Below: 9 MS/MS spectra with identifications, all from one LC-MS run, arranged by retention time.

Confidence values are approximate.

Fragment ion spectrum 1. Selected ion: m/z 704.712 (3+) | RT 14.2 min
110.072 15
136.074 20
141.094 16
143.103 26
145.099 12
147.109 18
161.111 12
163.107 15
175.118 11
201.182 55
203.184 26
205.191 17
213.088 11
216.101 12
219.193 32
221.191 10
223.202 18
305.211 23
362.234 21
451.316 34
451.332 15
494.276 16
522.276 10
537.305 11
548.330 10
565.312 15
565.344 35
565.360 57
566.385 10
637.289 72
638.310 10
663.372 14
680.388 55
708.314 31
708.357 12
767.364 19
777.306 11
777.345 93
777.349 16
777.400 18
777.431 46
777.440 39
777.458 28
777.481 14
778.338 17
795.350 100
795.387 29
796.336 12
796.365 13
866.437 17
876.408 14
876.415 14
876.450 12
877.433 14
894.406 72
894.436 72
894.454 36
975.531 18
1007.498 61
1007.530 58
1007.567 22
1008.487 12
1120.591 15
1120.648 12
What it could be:
#1 (itraq8)-GC(cam)DASVLIQSPN(deam)NK(itraq8) (0.99)
Peaks accounted for: cleaved tag at 305.211 | b1 at 362.234 | y1 at 451.316 | a2 at 494.276 | y2-NH3 at 548.330 | y2 at 565.360 | b3 at 637.289 | y3-NH3 at 663.372 | y3 at 680.388 | a5 at 767.364 | b5-H2O at 777.349 | y4 at 777.440 | b5 at 795.350 | a6 at 866.437 | b6-H2O at 876.415 | b6 at 894.436 | b7 at 1007.498 | b8 at 1120.591

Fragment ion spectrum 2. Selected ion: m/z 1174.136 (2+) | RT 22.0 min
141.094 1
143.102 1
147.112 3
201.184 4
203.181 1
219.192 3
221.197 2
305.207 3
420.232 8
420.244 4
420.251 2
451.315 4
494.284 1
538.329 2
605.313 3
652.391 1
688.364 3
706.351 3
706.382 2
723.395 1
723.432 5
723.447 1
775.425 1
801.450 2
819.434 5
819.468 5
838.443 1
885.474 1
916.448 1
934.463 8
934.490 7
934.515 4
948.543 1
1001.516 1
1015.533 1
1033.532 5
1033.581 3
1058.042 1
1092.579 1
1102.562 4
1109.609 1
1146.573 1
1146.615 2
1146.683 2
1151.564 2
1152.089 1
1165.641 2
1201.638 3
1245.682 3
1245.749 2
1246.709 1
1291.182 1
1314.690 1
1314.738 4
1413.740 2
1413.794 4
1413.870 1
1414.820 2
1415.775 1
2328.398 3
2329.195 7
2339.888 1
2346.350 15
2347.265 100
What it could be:
#1 (itraq8)-N(deam)GQTLN(deam)VLVTYDANSK(itraq8) (0.99)
Peaks accounted for: b1 at 420.244 | y1 at 451.315 | b3 at 605.313 | y3 at 652.391 | b4-H2O at 688.364 | y4 at 723.432 | b5-H2O at 801.450 | y5 at 838.443 | b6 at 934.490 | y6 at 1001.516 | b7-H2O at 1015.533 | b7 at 1033.532 | y7 at 1102.562 | b8 at 1146.615 | p-NH3++ at 1165.641 | y8 at 1201.638 | b9 at 1245.682 | y9 at 1314.738 | y10 at 1413.794

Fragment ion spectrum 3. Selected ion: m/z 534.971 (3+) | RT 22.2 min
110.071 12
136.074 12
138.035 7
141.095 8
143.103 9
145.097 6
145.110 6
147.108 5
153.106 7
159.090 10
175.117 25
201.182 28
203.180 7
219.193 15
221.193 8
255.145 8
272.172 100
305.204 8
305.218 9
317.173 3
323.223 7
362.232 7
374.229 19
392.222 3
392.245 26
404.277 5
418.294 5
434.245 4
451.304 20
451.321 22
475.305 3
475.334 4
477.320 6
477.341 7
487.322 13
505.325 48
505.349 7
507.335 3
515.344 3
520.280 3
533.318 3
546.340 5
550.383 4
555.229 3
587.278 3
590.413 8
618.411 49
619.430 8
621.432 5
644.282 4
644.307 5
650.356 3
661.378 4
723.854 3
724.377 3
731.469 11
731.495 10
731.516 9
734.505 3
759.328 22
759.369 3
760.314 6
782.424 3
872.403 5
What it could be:
#1 (itraq8)-SLIIIN(deam)GAEDPR (0.99)
Peaks accounted for: y1 at 175.117 | y2-NH3 at 255.145 | y2 at 272.172 | b1 at 392.245 | a2 at 477.341 | b2-H2O at 487.322 | b2 at 505.325 | y5 at 587.278 | a3 at 590.413 | b3 at 618.411 | y6 at 644.307 | b4 at 731.495 | y7 at 759.328 | y8 at 872.403

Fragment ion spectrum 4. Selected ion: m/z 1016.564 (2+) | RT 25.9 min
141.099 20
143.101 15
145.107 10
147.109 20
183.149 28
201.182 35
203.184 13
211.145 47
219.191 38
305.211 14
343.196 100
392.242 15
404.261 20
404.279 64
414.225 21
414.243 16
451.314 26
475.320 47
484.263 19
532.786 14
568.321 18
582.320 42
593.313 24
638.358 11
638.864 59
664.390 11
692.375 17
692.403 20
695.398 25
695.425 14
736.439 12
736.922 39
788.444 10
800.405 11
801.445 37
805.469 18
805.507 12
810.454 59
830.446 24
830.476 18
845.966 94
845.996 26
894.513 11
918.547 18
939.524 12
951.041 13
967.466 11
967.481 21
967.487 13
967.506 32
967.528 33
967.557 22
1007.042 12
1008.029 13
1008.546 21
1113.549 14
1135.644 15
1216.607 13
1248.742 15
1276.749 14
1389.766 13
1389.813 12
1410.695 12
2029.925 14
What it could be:
#1 (itraq8)-SSNVLIFDDDVAK(itraq8) picked at isotope +1 (0.90)
Peaks accounted for: cleaved tag at 305.211 | b1 at 392.242 | y1 at 451.314 | b3 at 593.313 | a4 at 664.390 | b4 at 692.375 | y4 at 736.439 | b5-NH3 at 788.444 | b5 at 805.469 | b6 at 918.547 | p-H2O++ at 1007.042 | y7 at 1113.549 | b10 at 1410.695

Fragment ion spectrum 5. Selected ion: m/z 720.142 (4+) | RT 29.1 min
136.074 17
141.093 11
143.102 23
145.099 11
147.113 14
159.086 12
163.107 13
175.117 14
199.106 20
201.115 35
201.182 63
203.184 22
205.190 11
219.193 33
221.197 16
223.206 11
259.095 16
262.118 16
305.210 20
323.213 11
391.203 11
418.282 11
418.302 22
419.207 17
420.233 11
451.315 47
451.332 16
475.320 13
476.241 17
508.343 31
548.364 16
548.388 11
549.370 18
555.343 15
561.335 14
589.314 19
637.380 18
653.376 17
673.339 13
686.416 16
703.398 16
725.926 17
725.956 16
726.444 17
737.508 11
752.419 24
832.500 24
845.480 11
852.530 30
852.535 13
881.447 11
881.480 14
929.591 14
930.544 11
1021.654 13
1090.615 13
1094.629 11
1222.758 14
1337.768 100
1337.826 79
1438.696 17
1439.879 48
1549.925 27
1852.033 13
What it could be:
#1 (itraq8)-K(itraq8)N(deam)SVALDIVNFGEEDEGK(itraq8) (0.98)
Peaks accounted for: cleaved tag at 305.210 | y1 at 451.315 | y2 at 508.343 | b5++ at 555.343 | y3 at 637.380 | b8++ at 725.926 | b1 at 737.508 | y4 at 752.419 | b10++ at 832.500 | b2 at 852.535 | y5 at 881.447 | b6 at 1222.758 | b7 at 1337.768 | b9 at 1549.925

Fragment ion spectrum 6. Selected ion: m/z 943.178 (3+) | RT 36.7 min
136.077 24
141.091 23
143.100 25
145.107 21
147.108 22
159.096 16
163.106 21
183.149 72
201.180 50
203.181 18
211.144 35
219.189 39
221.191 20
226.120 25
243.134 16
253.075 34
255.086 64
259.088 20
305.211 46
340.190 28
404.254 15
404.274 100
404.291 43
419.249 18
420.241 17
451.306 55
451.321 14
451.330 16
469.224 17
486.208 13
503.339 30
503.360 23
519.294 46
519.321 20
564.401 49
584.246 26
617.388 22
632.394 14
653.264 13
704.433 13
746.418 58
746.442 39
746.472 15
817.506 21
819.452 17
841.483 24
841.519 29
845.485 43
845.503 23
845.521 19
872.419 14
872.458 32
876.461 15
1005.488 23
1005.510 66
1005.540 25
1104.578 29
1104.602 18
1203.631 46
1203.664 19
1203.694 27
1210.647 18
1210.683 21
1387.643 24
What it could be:
#1 (itraq8)-VVNSN(deam)GEVVPLEEDSINYLK(itraq8) (0.98)
Peaks accounted for: immonium Y at 136.077 | cleaved tag at 305.211 | b1 at 404.274 | y1 at 451.321 | int. PLEE at 469.224 | y2 at 564.401 | b3 at 617.388 | b4 at 704.433 | b5 at 819.452 | y4 at 841.519 | b6 at 876.461 | b7 at 1005.510 | b8 at 1104.578 | y19-H2O++ at 1203.631 | b9 at 1203.664

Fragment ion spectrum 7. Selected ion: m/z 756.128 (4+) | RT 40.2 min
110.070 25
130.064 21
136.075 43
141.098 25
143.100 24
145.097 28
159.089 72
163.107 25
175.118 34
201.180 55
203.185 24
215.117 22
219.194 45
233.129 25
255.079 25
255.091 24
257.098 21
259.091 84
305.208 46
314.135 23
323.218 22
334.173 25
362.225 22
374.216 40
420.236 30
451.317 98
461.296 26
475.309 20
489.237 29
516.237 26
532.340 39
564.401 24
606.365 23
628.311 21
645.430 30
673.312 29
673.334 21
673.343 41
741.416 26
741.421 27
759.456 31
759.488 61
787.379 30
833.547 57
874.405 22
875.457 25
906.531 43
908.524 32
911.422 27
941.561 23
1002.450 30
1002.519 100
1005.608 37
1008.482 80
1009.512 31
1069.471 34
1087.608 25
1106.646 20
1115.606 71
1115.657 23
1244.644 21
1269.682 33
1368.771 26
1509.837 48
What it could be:
#1 (itraq8)-LADHFNIPGVFDTSSLQSNPSN(deam)GAAR picked at isotope +1 (0.85)
Peaks accounted for: immonium H at 110.070 | y1 at 175.118 | y4 at 374.216 | y5 at 489.237 | y7 at 673.334 | b4 at 741.421 | y8 at 787.379 | y9 at 874.405 | y10 at 1002.450 | b6 at 1002.519 | b7 at 1115.606 | b9 at 1269.682 | b10 at 1368.771

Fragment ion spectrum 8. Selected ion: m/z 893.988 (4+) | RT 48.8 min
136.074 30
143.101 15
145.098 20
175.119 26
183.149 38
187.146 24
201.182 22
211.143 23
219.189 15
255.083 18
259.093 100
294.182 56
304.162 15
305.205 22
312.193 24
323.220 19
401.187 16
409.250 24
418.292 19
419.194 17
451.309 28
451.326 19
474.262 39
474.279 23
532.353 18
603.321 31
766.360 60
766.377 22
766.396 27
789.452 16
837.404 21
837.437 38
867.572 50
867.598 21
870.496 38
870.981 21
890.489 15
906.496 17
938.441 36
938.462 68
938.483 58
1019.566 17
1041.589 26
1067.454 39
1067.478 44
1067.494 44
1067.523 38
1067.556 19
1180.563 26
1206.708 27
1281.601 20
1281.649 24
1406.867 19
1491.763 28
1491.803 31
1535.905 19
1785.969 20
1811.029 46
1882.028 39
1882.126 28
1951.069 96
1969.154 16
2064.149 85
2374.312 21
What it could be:
#1 LLAHK(itraq8)PQNLSFGEAASLPLTIETAYEGLER (0.99)
Peaks accounted for: immonium Y at 136.074 | y1 at 175.119 | int. LP-CO at 183.149 | int. LP at 211.143 | int. PLT-H2O at 294.182 | y2 at 304.162 | int. PLT at 312.193 | y4 at 474.262 | y5 at 603.321 | y6 at 766.377 | y7 at 837.404 | y15-H2O++ at 837.437 | b5 at 867.572 | b13++ at 870.496 | y8 at 938.462 | b17++ at 1041.589 | y9 at 1067.494 | y10 at 1180.563 | b8 at 1206.708 | y11 at 1281.649 | b10 at 1406.867 | y13 at 1491.763 | b11-H2O at 1535.905 | b14 at 1811.029 | b15 at 1882.028 | b16-H2O at 1951.069 | b17-H2O at 2064.149

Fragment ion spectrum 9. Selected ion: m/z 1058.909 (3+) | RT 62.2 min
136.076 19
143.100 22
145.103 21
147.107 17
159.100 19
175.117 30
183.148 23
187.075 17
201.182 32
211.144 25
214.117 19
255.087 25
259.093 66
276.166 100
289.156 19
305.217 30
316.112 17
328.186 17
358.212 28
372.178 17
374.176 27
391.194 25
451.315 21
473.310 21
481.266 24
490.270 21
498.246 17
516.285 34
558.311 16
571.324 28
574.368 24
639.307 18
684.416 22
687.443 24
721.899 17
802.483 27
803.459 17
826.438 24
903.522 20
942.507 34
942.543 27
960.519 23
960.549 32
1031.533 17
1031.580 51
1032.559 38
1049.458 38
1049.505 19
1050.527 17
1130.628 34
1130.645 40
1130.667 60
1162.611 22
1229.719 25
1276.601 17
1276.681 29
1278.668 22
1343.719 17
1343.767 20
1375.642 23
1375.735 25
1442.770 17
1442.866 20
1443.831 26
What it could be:
#1 (itraq8)-PATLDTGAVVNVPLFVNIGEEIMVDTR (0.99)
Peaks accounted for: y1 at 175.117 | y2 at 276.166 | cleaved tag at 305.217 | y3-NH3 at 374.176 | y3 at 391.194 | b2 at 473.310 | y4 at 490.270 | b3 at 574.368 | int. PLFVNI at 684.416 | b4 at 687.443 | b5 at 802.483 | b6 at 903.522 | b7-H2O at 942.507 | b7 at 960.519 | b8 at 1031.580 | y9 at 1049.505 | b9 at 1130.628 | y10 at 1162.611 | b10 at 1229.719 | y11 at 1276.601 | b11 at 1343.767

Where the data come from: This sample is of Arachis hypogaea origin. Sample conditions: run type: fraction series; material: shell; extract: high-pH reversed-phase peptide fraction; itraq channels: mixed treatment conditions. The protease here was trypsin. The instrument was TripleTOF 5600.